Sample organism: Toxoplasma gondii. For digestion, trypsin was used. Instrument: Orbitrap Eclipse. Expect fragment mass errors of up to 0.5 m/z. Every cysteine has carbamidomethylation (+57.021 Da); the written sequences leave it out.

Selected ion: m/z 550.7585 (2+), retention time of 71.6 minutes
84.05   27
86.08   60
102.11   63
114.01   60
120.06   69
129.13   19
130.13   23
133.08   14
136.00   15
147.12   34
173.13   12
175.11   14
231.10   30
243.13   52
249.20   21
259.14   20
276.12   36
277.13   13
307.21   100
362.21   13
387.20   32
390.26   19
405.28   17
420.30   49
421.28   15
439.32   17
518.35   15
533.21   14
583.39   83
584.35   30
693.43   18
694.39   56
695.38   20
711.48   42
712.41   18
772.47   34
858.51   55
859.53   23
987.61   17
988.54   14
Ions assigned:
ion	m/z
y1 +K	147.12
y2 +C	307.21
y3 +L	420.30
y4 +Y	583.39
y5 +Q	711.48
y6 +F	858.51
y7 +E	987.61
b1 +(ac)-A	114.01
b2 +E	243.13
b3 +F	390.26
b4 +Q	518.35
y1-H2O	129.13
y1-NH3	130.13
y5-H2O	693.43
y5-NH3	694.39
a3	362.21
Imm-F	120.06
Imm-Y	136.00
y3 isotope	421.28
y4 isotope	584.35
y5-NH3 isotope	695.38
y5 isotope	712.41
y6 isotope	859.53
Candidates, best first:
1. (ac)-AEFQYLCK, probability 99%
Explained intensity: 66%; Bond coverage: 7 of 7; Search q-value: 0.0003; Protein's organism: Toxoplasma gondii